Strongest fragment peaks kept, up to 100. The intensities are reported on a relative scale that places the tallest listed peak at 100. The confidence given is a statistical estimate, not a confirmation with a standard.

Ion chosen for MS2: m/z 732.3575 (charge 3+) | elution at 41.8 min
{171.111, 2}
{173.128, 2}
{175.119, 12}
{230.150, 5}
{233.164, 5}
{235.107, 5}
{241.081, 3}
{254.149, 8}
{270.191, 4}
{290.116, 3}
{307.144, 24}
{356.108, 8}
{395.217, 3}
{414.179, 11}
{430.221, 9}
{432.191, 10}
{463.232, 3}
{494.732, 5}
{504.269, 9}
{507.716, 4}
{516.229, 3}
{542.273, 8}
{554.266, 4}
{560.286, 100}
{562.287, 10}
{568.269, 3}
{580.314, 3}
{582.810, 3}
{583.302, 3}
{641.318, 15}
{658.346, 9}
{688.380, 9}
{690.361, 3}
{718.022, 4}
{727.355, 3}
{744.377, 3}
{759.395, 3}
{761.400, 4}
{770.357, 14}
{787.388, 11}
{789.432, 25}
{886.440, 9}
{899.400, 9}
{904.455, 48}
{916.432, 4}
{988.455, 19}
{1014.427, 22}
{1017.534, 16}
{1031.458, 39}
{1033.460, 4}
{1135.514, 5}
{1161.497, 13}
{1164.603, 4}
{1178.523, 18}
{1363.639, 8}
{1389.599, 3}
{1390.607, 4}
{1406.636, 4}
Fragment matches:
internal-TK 230.150
internal-PGV 254.149
b2 270.191
y2-NH3 290.116
y2 307.144
y7++ 395.217
internal-PGVC[+57.0215] 414.179
b3 430.221
y4 463.232
b8-NH3++ 507.716
b8++ 516.229
y5 560.286
y10++ 582.810
b5-NH3 641.318
b5 658.346
y6 688.380
a6 759.395
b6-NH3 770.357
b6 787.388
y7 789.432
y8-H2O 886.440
b7-NH3 899.400
y8 904.455
b7 916.432
b8-NH3 1014.427
y9 1017.534
b8 1031.458
b9-NH3 1161.497
y10 1164.603
b9 1178.523
b11-NH3 1389.599
b11-NH3 iso1 1390.607
b11 1406.636
Proposed sequence: RLC[+57.0215]GK[+43.0058]EEDFIDTKPGVC[+57.0215]K [90%]
Formula: C92H151N27O31S2
Mass error: -0.2 ppm
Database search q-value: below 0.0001
Organism: Dreissena polymorpha
Precursor neutral mass: 2194.051 Da
Order taken from the database: R1-L2, G4-K5, G15-V16, C17-K18

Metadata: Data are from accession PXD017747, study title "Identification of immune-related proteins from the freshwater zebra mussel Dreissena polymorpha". Species: Dreissena polymorpha. Proteins were proteolysed with trypsin. The instrument was Q Exactive HF.